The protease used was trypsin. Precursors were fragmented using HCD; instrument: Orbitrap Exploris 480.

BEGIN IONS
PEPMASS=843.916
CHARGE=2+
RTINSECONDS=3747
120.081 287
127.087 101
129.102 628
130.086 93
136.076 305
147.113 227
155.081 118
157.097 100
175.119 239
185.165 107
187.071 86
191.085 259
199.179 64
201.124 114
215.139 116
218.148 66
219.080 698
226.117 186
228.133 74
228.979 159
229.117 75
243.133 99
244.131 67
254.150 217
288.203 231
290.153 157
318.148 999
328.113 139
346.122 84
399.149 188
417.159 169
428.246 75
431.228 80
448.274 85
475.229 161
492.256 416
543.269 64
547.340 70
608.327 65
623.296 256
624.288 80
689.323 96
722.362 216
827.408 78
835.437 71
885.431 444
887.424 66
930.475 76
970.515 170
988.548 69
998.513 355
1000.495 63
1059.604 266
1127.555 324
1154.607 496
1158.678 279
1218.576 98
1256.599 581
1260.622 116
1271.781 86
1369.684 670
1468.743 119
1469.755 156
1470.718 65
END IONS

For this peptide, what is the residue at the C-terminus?
R = arginine.

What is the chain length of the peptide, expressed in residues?
The peptide is 14 residues long.

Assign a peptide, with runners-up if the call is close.
M[Oxidation]AVIEEIYVMPGYR
Conf.: firm, 99%

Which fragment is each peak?
* 318.148 = b_3
* 219.080 = b_2
* 1369.684 = y_11
* 1256.599 = y_10
* 885.431 = y_7
* 492.256 = y_4
* 998.513 = y_8
* 1127.555 = y_9
* 136.076 = Imm-Y
* 191.085 = a_2
* 623.296 = y_5
* 175.119 = y_1
* 254.150 = b_3-CH4SO
* 722.362 = y_6
* 475.229 = y_4-NH3
* 290.153 = a_3
* 1469.755 = y_12 isotope
* 1468.743 = y_12
* 155.081 = b_2-CH4SO
* 215.139 = internal IE-CO
* 243.133 = internal IE
* 689.323 = b_6
* 431.228 = b_4

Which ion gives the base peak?
Ion b_3 is the peak at m/z 318.148: the first 3 residues (MAV), charge 1+.

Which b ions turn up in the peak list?
b2, b3, b4 and b6.

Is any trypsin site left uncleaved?
None present.

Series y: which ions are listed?
y1, y4, y5, y6, y7, y8, y9, y10, y11 and y12.